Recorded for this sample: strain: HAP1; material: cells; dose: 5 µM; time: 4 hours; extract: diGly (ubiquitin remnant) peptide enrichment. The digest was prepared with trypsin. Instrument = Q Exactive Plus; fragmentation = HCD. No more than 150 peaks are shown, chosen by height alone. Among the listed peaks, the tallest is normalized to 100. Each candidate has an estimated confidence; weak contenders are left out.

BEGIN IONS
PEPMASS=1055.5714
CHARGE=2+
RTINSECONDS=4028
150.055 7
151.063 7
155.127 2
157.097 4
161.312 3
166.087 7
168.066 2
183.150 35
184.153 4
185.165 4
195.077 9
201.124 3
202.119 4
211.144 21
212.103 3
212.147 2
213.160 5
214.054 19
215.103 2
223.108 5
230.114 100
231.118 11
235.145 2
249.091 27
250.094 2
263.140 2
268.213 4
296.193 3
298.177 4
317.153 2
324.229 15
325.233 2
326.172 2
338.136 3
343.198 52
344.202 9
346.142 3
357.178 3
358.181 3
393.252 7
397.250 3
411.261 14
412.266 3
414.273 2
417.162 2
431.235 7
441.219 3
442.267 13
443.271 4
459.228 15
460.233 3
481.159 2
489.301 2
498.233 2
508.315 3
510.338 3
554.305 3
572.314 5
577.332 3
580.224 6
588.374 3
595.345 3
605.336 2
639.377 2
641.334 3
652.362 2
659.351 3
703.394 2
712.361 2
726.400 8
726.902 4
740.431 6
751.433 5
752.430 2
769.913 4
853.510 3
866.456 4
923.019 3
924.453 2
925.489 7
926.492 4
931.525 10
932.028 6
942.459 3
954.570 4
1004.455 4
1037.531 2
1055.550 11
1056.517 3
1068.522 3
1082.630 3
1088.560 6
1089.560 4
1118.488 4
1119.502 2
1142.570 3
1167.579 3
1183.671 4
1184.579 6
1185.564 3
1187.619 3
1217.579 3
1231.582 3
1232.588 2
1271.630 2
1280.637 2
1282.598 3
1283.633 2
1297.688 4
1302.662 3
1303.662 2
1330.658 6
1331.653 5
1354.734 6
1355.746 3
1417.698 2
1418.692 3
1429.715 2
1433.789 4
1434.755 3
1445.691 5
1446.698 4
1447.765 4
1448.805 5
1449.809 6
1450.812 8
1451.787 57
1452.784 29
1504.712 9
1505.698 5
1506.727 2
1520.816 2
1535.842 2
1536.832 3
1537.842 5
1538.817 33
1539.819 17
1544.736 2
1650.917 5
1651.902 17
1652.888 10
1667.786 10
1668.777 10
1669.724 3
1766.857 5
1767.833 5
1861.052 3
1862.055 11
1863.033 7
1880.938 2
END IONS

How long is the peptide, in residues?
Number of residues: 19.

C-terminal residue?
K (lysine).

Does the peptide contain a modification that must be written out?
Yes, specifically oxidation on M2 and a heavy SILAC label on K19.

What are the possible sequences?
  TM[+15.9949]PILSPGNTQTLTELELK[+8.0142]	99%

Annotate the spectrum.
155.13 y1, 249.09 b2, 250.09 b2 M+1, 268.21 y2, 298.18 internal LSP, 324.23 internal PIL, 325.23 internal PIL M+1, 343.20 internal QTL, 344.20 internal QTL M+1, 346.14 b3, 358.18 internal M[+15.9949]PI, 397.25 y3, 411.26 internal PILS, 412.27 internal PILS M+1, 431.24 a4, 441.22 b4-H2O, 459.23 b4, 460.23 b4 M+1, 498.23 internal PGNTQ, 508.32 b5-CH4SO, 510.34 y4, 554.31 b5-H2O, 572.31 b5, 595.35 b6-CH4SO, 639.38 y5, 641.33 b6-H2O, 659.35 b6, 726.40 y13++, 726.90 y13++ M+1, 740.43 y6, 769.91 y14++, 853.51 y7, 923.02 y17-NH3++, 931.53 y17++, 932.03 y17++ M+1, 954.57 y8, 1082.63 y9, 1183.67 y10, 1354.73 y12, 1355.75 y12 M+1, 1433.79 y13-H2O, 1434.76 y13-NH3, 1451.79 y13, 1452.78 y13 M+1, 1520.82 y14-H2O, 1538.82 y14, 1539.82 y14 M+1, 1651.90 y15, 1862.06 y17

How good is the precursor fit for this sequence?
Referenced to the computed m/z of 1055.5632, the error is +7.8 ppm.